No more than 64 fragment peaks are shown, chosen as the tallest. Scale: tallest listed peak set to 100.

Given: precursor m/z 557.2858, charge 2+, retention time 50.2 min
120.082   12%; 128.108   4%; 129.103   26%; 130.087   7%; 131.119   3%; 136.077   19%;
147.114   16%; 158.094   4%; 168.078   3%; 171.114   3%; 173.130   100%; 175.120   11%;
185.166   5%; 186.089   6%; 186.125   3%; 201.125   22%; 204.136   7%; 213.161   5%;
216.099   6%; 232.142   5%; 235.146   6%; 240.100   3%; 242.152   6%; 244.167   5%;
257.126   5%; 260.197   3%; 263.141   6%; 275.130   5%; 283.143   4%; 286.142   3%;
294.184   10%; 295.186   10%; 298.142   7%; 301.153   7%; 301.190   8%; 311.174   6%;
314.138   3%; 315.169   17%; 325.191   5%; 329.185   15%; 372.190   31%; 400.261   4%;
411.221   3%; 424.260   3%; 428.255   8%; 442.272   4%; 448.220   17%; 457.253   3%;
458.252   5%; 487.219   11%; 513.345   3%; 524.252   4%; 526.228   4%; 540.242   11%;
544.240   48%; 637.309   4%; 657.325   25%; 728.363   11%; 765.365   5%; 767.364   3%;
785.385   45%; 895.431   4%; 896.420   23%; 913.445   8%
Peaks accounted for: 129.103: y1-H2O; 130.087: y1-NH3; 147.114: y1; 158.094: internal QG-CO; 171.114: internal LG; 173.130: a2; 186.089: internal QG; 186.125: y2-H2O; 201.125: b2; 204.136: y2; 242.152: internal LQ; 257.126: internal QGA; 283.143: y3-H2O; 286.142: internal LGD; 301.153: y3; 301.190: a3; 311.174: b3-H2O; 329.185: b3; 372.190: y4; 448.220: y10-H2O++; 487.219: y5; 526.228: y6-H2O; 544.240: y6; 657.325: y7; 728.363: y8; 785.385: y9; 895.431: y10-H2O; 896.420: y10-NH3; 913.445: y10
Suggested sequence: SLQGALGDAN[Ammonia-loss]GK
Match confidence: 75%
Other candidates: something unlisted (prob. 25%)
Measured neutral mass: 1112.557 Da

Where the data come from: Taxonomy: Bombyx mori. The sample: material: whole animal; time: egg, freshly laid (white); stage: egg. Proteins were cut into peptides with trypsin. Recorded with HCD fragmentation (instrument: Orbitrap Exploris 480).